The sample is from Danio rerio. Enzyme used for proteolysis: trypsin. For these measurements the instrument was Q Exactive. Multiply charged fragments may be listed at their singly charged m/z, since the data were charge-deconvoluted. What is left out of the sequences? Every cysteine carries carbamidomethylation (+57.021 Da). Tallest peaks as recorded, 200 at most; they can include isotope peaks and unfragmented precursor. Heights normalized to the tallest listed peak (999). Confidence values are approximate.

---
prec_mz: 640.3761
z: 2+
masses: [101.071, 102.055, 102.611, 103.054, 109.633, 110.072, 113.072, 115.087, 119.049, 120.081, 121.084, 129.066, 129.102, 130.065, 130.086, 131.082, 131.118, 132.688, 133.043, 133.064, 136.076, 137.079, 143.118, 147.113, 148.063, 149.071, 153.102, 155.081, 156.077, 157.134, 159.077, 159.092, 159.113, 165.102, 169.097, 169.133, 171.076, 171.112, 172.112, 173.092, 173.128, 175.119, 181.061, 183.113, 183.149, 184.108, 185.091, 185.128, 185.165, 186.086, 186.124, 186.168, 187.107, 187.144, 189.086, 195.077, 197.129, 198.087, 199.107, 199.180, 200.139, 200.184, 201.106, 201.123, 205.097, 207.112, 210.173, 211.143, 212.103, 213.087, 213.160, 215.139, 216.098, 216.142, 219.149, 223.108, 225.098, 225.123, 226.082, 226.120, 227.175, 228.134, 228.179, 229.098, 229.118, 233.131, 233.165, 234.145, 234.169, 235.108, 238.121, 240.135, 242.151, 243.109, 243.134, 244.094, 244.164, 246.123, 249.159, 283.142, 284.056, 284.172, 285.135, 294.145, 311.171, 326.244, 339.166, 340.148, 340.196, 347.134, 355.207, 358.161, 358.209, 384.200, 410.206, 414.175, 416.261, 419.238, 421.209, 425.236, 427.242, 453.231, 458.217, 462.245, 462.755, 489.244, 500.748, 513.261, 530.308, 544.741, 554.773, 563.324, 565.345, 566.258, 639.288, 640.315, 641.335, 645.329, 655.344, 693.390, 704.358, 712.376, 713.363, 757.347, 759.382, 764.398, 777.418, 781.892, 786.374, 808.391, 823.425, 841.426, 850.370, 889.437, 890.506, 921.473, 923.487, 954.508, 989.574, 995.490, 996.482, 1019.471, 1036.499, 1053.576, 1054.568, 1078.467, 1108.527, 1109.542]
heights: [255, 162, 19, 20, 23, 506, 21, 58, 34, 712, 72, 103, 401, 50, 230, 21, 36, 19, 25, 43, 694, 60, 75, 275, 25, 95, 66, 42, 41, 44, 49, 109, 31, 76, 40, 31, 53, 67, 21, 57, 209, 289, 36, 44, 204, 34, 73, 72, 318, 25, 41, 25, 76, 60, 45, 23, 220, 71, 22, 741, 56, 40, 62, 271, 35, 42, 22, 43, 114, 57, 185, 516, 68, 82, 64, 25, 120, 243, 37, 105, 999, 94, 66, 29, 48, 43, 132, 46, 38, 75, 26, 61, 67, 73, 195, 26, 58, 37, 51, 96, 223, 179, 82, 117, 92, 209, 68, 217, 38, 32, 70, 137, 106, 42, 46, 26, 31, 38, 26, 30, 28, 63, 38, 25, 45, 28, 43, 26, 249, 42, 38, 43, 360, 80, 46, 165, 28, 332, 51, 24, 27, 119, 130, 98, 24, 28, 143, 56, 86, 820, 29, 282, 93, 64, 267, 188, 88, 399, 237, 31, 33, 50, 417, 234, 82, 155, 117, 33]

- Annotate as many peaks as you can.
  102.055 [Imm-E] | 110.072 [Imm-H] | 129.102 [y1-H2O] | 130.086 [y1-NH3] | 147.113 [y1] | 199.180 [a2] | 200.184 [a2 iso1] | 227.175 [b2] | 228.179 [b2 iso1] | 284.172 [y2] | 326.244 [b3] | 355.207 [y3] | 419.238 [int. PLAH] | 565.345 [y5] | 712.376 [y6] | 841.426 [y7] | 890.506 [y8-CH4SO] | 954.508 [y8] | 989.574 [y9-CH4SO] | 1053.576 [y9]

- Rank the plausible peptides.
  LLVLEM(+15.99)PLAHK
Estimated confidence: 0.99
Other possibilities: none in contention